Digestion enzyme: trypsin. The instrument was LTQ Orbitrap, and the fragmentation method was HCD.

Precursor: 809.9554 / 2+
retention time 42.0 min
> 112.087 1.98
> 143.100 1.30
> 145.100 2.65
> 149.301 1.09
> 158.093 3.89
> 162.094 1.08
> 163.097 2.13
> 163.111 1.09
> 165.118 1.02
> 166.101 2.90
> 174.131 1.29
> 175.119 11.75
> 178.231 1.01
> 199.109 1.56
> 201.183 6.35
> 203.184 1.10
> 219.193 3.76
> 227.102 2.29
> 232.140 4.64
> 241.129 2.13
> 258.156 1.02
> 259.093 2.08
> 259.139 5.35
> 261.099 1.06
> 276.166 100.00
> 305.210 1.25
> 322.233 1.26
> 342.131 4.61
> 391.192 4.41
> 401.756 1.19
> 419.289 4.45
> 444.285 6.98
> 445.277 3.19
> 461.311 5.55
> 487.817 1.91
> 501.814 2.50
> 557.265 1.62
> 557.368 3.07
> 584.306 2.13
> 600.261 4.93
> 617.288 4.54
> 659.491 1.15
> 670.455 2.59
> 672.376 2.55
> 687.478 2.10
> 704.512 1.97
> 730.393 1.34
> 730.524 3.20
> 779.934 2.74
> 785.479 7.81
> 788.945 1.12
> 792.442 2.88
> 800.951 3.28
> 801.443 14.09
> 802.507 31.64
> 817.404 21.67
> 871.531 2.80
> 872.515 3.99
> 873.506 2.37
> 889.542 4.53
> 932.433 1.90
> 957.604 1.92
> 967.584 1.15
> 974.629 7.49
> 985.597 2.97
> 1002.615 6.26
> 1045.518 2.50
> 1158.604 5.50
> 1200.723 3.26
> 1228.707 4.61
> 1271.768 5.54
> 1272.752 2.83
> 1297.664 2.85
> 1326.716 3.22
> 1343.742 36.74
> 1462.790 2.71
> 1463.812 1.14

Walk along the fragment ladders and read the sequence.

The precursor's neutral mass is 1617.896 Da, given m/z 809.9554 and charge 2+.

y ions: C-terminus first, starting mass water plus a proton (19.018):
y1 175.119: +156.101 = R
y2 276.166: +101.047 = T
y3 391.192: +115.026 = D
y5 617.288: +226.096 = maybe E + P; order not shown
y7 817.404: +200.116 = maybe L/I + S, or T + V; order not shown
y8 932.433: +115.029 = D
y9 1045.518: +113.085 = L/I
y10 1158.604: +113.086 = L/I
Between the last y ion and the whole peptide (MH+): 460.30 = R with the terminal +304.21

The b series goes from the N-terminus, and its starting value is a proton (1.007):
b1 461.311: +460.304 = R with the terminal +304.21
b3 687.478: +226.167 = maybe L/I + L/I
b4 802.507: +115.029 = D
b5 889.542: +87.035 = S
b6 1002.615: +113.073 = L/I
b8 1228.707: +226.092 = maybe E + P; order not shown
b9 1343.742: +115.035 = D
Remainder from the last b ion to MH+ minus water: 257.15 = maybe R + T; order not shown

What the steps support is [iTRAQ8plex]-RLLDSL<226.092>DTR; they leave the rest open. Leu and Ile weigh the same, so both are written L.

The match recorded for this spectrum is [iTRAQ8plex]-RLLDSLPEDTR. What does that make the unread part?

PE weighs 226.095, for the gap of 226.092.
The peptide's calculated mass is 1617.899 Da.

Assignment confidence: high, 99%
Interpreted peaks: 112.09 Imm-R-17, 158.09 y1-17, 175.12 y1, 199.11 int PE-28, 227.10 int PE, 258.16 y2-18, 259.14 y2-17, 276.17 y2, 305.21 tag ion, 342.13 int PED, 391.19 y3, 445.28 b5^2, 461.31 b1, 501.81 b6^2, 557.37 b2-17, 600.26 y5-17, 617.29 y5, 659.49 a3, 670.46 b3-17, 672.38 b9^2, 687.48 b3, 785.48 b4-17, 800.95 precursor-18^2, 801.44 precursor-17^2, 802.51 b4, 817.40 y7, 871.53 b5-18, 872.52 b5-17, 889.54 b5, 932.43 y8, 974.63 a6, 985.60 b6-17, 1002.62 b6, 1045.52 y9, 1158.60 y10, 1200.72 a8, 1228.71 b8, 1326.72 b9-17, 1343.74 b9